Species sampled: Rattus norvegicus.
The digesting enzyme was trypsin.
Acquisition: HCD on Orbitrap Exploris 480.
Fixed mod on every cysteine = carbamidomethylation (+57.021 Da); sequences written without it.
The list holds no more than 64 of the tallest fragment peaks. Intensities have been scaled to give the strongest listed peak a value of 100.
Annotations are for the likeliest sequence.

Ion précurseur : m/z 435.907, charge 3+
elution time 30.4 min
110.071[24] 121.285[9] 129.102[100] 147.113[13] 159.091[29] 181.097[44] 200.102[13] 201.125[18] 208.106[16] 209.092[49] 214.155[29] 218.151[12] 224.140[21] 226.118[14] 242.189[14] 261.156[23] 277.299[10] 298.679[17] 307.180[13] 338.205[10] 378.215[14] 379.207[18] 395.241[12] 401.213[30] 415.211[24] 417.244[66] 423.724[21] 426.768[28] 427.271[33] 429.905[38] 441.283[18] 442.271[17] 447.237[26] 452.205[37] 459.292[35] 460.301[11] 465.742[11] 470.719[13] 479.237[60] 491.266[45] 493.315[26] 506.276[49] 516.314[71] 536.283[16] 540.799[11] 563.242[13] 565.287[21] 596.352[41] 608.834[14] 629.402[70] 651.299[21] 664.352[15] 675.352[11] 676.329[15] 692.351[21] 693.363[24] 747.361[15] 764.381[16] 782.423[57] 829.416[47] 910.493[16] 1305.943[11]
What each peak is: 218.151 = y2, 459.292 = y4, 596.352 = y5, 298.679 = y5 2+, 782.423 = y6, 910.493 = y7, 491.266 = y8 2+, 540.799 = y9 2+, 226.118 = b2, 608.834 = b10 2+, 201.125 = y2-NH3, 441.283 = y4-H2O, 442.271 = y4-NH3, 447.237 = y7-NH3 2+, 208.106 = b2-H2O, 209.092 = b2-NH3, 307.180 = b3-H2O, 378.215 = b4-H2O, 506.276 = b5-H2O, 692.351 = b6-H2O, 829.416 = b7-H2O, 415.211 = b7-H2O 2+, 479.237 = b8-H2O 2+, 429.905 = precursor-H2O 3+, 200.102 = int AQ, 242.189 = int LK, 379.207 = int HQL, 452.205 = int QWH, 565.287 = int WHQL, 110.071 = immonium H, 159.091 = immonium W
Best hit: QPVAQWHQLKA
Posterior probability: 99%
Other possibilities: -
Mods: none; Molecular formula: C60H92N18O15; Matched intensity: 51%; Cleavages seen: 8 of 10; Source protein: Synaptotagmin-7 (Syt7, Q62747); Residues the ladder does not order: Q1-P2, Q8-L9